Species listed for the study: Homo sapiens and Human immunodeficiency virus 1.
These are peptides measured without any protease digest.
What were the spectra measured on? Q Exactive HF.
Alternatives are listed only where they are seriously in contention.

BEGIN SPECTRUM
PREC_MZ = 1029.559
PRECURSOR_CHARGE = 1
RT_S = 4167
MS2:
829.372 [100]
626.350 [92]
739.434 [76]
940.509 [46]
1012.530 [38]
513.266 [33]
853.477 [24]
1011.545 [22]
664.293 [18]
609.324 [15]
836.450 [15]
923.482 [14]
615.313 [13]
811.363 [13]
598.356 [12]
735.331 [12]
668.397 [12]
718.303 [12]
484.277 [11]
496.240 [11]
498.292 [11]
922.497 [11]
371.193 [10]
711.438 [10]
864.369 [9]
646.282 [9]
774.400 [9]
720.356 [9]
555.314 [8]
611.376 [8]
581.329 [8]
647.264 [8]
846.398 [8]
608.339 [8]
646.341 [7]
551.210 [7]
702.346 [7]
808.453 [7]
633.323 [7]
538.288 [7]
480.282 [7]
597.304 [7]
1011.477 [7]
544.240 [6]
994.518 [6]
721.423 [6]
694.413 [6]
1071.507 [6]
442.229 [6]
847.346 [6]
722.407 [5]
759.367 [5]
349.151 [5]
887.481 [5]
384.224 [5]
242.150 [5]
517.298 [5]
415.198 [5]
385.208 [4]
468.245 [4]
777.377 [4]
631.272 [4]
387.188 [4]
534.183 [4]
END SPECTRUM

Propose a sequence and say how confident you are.
AAIQELLNSA, 0.99

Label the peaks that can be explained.
517.298 is y5, 646.341 is y6, 774.400 is y7, 887.481 is y8, 384.224 is b4, 513.266 is b5, 626.350 is b6, 739.434 is b7, 853.477 is b8, 940.509 is b9, 496.240 is b5-NH3, 608.339 is b6-H2O, 609.324 is b6-NH3, 721.423 is b7-H2O, 722.407 is b7-NH3, 836.450 is b8-NH3, 922.497 is b9-H2O, 923.482 is b9-NH3, 598.356 is a6, 711.438 is a7, 1011.545 is precursor-H2O, 1012.530 is precursor-NH3, 242.150 is int(IQ), 371.193 is int(IQE), 442.229 is int(AIQE), 484.277 is int(IQEL)

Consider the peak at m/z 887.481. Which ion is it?
The signal at m/z 887.481 is annotated y8: the last 8 residues (IQELLNSA), charge 1+.

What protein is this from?
Importin-5 (IPO5, O00410, Homo sapiens), residues 1088 to 1097.